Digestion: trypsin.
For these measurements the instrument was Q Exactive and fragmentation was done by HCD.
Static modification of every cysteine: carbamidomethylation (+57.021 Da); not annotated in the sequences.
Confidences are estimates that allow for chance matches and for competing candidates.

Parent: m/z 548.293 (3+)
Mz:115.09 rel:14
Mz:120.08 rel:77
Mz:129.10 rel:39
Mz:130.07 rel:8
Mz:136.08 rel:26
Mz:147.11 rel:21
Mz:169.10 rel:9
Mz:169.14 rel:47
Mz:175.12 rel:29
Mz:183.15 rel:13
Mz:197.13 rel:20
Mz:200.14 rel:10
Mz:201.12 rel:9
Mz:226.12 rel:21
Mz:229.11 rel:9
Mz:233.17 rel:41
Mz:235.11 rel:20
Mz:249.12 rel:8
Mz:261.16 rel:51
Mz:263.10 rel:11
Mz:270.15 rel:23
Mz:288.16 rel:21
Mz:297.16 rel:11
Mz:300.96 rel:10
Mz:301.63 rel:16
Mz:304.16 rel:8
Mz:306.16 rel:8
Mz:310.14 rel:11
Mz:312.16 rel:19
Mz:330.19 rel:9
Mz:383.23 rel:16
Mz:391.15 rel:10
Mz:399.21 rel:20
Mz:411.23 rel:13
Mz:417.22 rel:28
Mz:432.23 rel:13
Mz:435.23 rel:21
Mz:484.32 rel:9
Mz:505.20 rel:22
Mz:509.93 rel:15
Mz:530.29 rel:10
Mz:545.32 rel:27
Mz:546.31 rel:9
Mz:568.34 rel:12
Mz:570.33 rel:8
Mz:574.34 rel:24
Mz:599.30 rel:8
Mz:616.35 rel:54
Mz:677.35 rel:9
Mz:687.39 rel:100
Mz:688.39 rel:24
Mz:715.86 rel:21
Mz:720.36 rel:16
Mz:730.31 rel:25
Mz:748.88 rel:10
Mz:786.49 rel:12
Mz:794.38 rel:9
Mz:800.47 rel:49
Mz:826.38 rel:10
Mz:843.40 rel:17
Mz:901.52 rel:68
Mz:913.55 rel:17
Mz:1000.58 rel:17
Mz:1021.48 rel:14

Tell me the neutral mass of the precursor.
Neutral mass = 3 × (m/z − 1.00728) = 1641.857 Da.

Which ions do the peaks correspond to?
y1 +R 175.12
y2 +E 304.16
y3 +Q 432.23
y4 +L 545.32
y5 +A 616.35
y6 +A 687.39
y7 +L 800.47
y8 +I 913.55
b3 +MMQ 391.15
b4 +N 505.20
b6 +PQ 730.31
b7 +I 843.40
b7-17 826.38

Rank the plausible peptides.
{"MMQNPQILAALQER": "confident"}

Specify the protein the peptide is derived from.
Nucleosome assembly protein 1-like 1 (NAP1L1, P55209), residues 42 to 55.

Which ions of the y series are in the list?
y1, y2, y3, y4, y5, y6, y7 and y8.

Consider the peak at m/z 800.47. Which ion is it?
m/z: 800.47 | Ion: y7 | Description: the last 7 residues (LAALQER), charge 1+